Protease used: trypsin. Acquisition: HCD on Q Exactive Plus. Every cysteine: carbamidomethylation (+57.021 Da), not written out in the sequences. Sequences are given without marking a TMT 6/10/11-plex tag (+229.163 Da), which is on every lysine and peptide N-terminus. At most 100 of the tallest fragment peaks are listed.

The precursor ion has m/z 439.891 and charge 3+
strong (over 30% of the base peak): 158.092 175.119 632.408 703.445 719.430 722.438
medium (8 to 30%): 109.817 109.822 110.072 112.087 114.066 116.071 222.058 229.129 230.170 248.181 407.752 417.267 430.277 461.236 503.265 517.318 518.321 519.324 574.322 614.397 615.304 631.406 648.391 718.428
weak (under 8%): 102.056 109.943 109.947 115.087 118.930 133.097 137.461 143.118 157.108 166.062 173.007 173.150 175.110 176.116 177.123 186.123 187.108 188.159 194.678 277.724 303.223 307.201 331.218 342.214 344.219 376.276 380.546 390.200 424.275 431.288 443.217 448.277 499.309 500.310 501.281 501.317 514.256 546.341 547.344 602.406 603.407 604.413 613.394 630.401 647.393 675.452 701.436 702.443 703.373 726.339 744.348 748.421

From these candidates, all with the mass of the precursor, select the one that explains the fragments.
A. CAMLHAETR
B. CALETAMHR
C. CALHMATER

Choose B, CALETAMHR. Per candidate, the matched b and y ions number 3 for A, 9 for B and 5 for C.

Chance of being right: 99%
Peak assignments: {"E immonium": 102.06, "H immonium": 110.07, "R-NH3 immonium": 112.09, "y1-H2O": 157.11, "y1-NH3": 158.09, "y1": 175.12, "tag ion": 230.17, "b1": 390.20, "y3": 443.22, "b2": 461.24, "y4": 514.26, "b3": 574.32, "y5": 615.30, "b4": 703.37, "y6-H2O": 726.34, "y6": 744.35}